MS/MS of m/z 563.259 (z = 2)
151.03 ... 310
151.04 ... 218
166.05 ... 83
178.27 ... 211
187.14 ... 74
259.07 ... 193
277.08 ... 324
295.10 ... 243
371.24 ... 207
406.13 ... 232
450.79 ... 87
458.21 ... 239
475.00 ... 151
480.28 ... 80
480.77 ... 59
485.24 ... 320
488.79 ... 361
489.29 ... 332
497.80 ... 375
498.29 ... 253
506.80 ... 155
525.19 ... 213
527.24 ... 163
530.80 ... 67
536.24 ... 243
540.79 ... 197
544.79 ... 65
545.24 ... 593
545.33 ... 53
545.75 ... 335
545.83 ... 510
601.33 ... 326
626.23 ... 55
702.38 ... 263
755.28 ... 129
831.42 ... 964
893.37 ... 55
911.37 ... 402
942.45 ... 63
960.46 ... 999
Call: TIRETTEEM[+15.9949]
Conf.: 0.99
PTMs: oxidation on M9
Calculated mass: 1124.5020 Da
Intensity explained: 45%
Cleavages seen: 7 of 8
Protein match: Protein DEPP1 (DEPP1, Q9NTK1)
Species: Homo sapiens
Annotated peaks:
151.03 ... 310 unknown
151.04 ... 218 unknown
166.05 ... 83 y1
178.27 ... 211 unknown
187.14 ... 74 a2
259.07 ... 193 unknown
277.08 ... 324 y2-H2O
295.10 ... 243 y2
371.24 ... 207 b3
406.13 ... 232 y3-H2O
450.79 ... 87 unknown
458.21 ... 239 unknown
475.00 ... 151 unknown
480.28 ... 80 unknown
480.77 ... 59 unknown
485.24 ... 320 unknown
488.79 ... 361 unknown
489.29 ... 332 unknown
497.80 ... 375 unknown
498.29 ... 253 unknown
506.80 ... 155 unknown
525.19 ... 213 y4
527.24 ... 163 unknown
530.80 ... 67 unknown
536.24 ... 243 unknown
540.79 ... 197 unknown
544.79 ... 65 unknown
545.24 ... 593 unknown
545.33 ... 53 unknown
545.75 ... 335 unknown
545.83 ... 510 unknown
601.33 ... 326 b5
626.23 ... 55 y5
702.38 ... 263 b6
755.28 ... 129 y6
831.42 ... 964 b7
893.37 ... 55 y7-H2O
911.37 ... 402 y7
942.45 ... 63 b8-H2O
960.46 ... 999 b8

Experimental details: Source organism: Homo sapiens. Data were acquired on peptides that had not been treated with a protease. Note that fragmentation was by CID.